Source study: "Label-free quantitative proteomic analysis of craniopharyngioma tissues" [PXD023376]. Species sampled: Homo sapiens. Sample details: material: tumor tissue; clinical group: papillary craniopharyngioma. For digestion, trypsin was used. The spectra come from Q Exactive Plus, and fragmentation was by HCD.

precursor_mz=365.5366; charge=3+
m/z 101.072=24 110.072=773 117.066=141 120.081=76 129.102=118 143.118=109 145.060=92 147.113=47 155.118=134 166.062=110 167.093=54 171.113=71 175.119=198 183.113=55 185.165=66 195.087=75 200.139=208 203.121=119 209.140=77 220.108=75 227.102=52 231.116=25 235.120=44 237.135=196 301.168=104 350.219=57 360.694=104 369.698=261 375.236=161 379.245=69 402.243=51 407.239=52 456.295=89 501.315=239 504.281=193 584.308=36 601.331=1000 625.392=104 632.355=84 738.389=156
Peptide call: SGLVHPELSR
Reliability: 0.99
Intensity explained: 66% | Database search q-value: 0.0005 | Protein match: Very long-chain specific acyl-CoA dehydrogenase, mitochondrial (ACADVL, P49748) | Protein positions: 522-531
Ions assigned:
m/z 101.072=24(unknown) 110.072=773(immonium H) 117.066=141(a2) 120.081=76(unknown) 129.102=118(unknown) 143.118=109(int(GL-CO)) 145.060=92(b2) 147.113=47(unknown) 155.118=134(unknown) 166.062=110(unknown) 167.093=54(unknown) 171.113=71(int(GL)) 175.119=198(y1) 183.113=55(unknown) 185.165=66(unknown) 195.087=75(unknown) 200.139=208(unknown) 203.121=119(unknown) 209.140=77(int(VH-CO)) 220.108=75(unknown) 227.102=52(int(PE)) 231.116=25(unknown) 235.120=44(int(HP)) 237.135=196(int(VH)) 301.168=104(y5^2) 350.219=57(int(LVH)) 360.694=104(unknown) 369.698=261(y6^2) 375.236=161(y3) 379.245=69(unknown) 402.243=51(unknown) 407.239=52(int(GLVH)) 456.295=89(unknown) 501.315=239(unknown) 504.281=193(y4) 584.308=36(y5-NH3) 601.331=1000(y5) 625.392=104(unknown) 632.355=84(unknown) 738.389=156(y6)